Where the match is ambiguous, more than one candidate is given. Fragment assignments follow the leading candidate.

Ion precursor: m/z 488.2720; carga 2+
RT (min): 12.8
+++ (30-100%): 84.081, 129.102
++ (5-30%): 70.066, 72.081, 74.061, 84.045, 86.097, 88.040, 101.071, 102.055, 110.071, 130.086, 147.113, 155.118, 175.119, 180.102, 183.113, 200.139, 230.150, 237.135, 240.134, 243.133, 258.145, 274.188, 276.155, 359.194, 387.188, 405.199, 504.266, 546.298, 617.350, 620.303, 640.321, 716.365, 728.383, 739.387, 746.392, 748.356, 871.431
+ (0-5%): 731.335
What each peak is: {"V immonium": 72.081, "a1": 74.061, "E-18 immonium": 84.045, "K-17 immonium": 84.081, "L/I immonium": 86.097, "E immonium": 102.055, "y1-18": 129.102, "y1-17": 130.086, "y1": 147.113, "b2": 230.150, "y2-18": 258.145, "y2": 276.155, "b3": 359.194, "y3-18": 387.188, "y3": 405.199, "y4": 504.266, "y5": 617.350, "y6-18": 728.383, "y6": 746.392}
Proposed peptides:
1) TKELVEEK [almost certain]
Modifications: none | Elemental formula: C42H74N10O16 | Theoretical neutral mass: 974.5284 Da | Precursor mass error: +1.0 ppm | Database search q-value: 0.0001 | Taxon: Mytilus edulis | Residues whose order the peaks leave open: T1-K2

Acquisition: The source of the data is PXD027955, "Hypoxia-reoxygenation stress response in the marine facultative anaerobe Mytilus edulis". Sample organism: Mytilus edulis. The study tests how isolated mitochondria of the blue mussel respond to acute hypoxia-reoxygenation stress (10 min anoxia then 15 min reoxygenation) compared with normoxic controls. Enriched mitochondrial phosphoproteins were analysed by label-free LC-MS/MS in five biological replicates per condition. Experimental condition: material: digestive gland mitochondria; extract: phosphoprotein enrichment; treatment: normoxic control. The protease used was trypsin. Analysis was carried out on Q Exactive.